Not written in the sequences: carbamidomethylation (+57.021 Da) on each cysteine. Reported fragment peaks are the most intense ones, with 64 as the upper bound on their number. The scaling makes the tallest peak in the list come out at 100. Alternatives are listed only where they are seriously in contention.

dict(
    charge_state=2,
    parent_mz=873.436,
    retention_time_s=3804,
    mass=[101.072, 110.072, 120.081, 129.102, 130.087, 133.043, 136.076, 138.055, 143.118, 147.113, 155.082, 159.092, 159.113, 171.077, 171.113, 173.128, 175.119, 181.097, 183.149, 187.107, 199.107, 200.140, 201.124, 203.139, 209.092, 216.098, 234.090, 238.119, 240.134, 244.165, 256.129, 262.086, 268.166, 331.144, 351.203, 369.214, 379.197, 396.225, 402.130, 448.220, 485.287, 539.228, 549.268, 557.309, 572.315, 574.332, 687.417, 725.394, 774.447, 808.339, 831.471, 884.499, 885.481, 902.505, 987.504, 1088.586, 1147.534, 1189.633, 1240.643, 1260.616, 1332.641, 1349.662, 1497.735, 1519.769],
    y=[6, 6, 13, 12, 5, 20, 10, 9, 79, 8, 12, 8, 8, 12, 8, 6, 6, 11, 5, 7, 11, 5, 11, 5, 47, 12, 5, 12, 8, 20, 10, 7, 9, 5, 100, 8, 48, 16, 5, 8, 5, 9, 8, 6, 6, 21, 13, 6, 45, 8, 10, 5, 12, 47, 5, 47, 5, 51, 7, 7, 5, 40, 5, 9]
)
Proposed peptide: EPGLCTWQSLRSQIA (confident, 99%)
PTMs: only the fixed ones
Formula: C75H120N22O24S
Calculated mass: 1744.8567 Da
Source protein: Metalloproteinase inhibitor 1 (TIMP1, P01033)
Stretches of unproven order: E1-P2, G3-L4, R11-Q13, I14-A15
Peak annotations:
ion	m/z
y2 +IA	203.139
y5 +RSQ	574.332
y6 +L	687.417
y7 +S	774.447
y8 +Q	902.505
y9 +W	1088.586
y10 +T	1189.633
y11 +C	1349.662
y13 +GL	1519.769
y5-NH3	557.309
y8-H2O	884.499
y8-NH3	885.481
y11-NH3	1332.641
b2-H2O	209.092
b4-H2O	379.197
b5-H2O	539.228
a2	199.107
a3	256.129
internal GL-CO	143.118
internal PG	155.082
internal GL	171.113
internal SL-CO	173.128
internal SL	201.124
internal QS	216.098
internal CT-CO	234.090
internal CT	262.086
internal PGL	268.166
internal GLC	331.144
internal QSLR	485.287
imm(Q)	101.072
imm(C(cam))	133.043
imm(W)	159.092

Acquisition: Derived from Homo sapiens. Proteome profiling of primary human endothelial cells and fibroblasts activated with interleukin 1-beta, fractionated into secreted, cytoplasmic and nuclear proteins, to define cell type-specific inflammatory signatures. This dataset holds the secreted proteins (supernatant) of stimulated dermal fibroblasts, three biological replicates each injected twice. Sample conditions: material: cell culture supernatant; extract: secreted protein fraction; treatment: interleukin 1-beta; method: data-dependent LC-MS/MS, Q Exactive, label-free. Fragmentation technique: HCD.